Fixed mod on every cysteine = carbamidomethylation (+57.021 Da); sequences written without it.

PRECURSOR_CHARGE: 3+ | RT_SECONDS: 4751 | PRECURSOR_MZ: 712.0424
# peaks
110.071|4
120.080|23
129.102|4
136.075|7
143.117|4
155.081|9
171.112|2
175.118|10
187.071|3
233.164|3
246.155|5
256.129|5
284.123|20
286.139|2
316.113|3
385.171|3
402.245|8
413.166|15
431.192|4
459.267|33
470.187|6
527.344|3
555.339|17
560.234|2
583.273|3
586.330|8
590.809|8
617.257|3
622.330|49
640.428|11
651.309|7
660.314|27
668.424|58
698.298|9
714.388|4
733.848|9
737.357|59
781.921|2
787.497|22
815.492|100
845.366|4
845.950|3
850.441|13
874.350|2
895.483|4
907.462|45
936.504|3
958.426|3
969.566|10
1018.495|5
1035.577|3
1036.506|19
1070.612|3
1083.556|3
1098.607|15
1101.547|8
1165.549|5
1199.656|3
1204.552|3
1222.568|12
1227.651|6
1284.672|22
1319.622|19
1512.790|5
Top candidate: RLWVIFPGEEGLDYGGVAR (confidence 99%)
Modifications: none; Mass error: +2.2 ppm; Intensity explained: 89%; Cleavages seen: 14 of 18; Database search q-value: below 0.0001; Protein: E3 ubiquitin-protein ligase Itchy homolog (ITCH, Q96J02); Residues: 576-594; Species: Homo sapiens
Matched peaks: 815.49 b6, 737.36 y7, 668.42 b5, 622.33 y6, 907.46 y9, 459.27 y5, 660.31 y13++, 120.08 imm F, 787.50 a6, 1284.67 b11, 284.12 internal PGE, 1319.62 y13, 1036.51 y10, 555.34 b4, 413.17 internal PGEE, 1098.61 b9, 850.44 y8, 1222.57 y12, 640.43 a5, 969.57 b8, 175.12 y1, 733.85 y14++, 155.08 internal PG, 402.25 y4, 651.31 y13-H2O++, 136.08 imm Y, 1227.65 b10, 470.19 internal PGEEG, 1018.50 y10-H2O, 246.16 y2, 1165.55 y11, 1512.79 b13, 143.12 internal GL-CO, 431.19 internal FPGE, 1204.55 y12-H2O, 527.34 a4, 1070.61 a9, 187.07 internal GE, 1199.66 a10, 316.11 internal GEE, 583.27 y11++, 286.14 internal GLD, 171.11 internal GL

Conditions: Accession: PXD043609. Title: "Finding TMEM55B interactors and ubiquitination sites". The sample was sourced from Homo sapiens. The sample: strain: U2OS; material: cells; genotype: overexpression of TMEM55B-GFP; extract: GFP immunoprecipitation, gel bands. Proteins were subjected to digestion with trypsin. Which instrument and fragmentation? Orbitrap Fusion Lumos and HCD.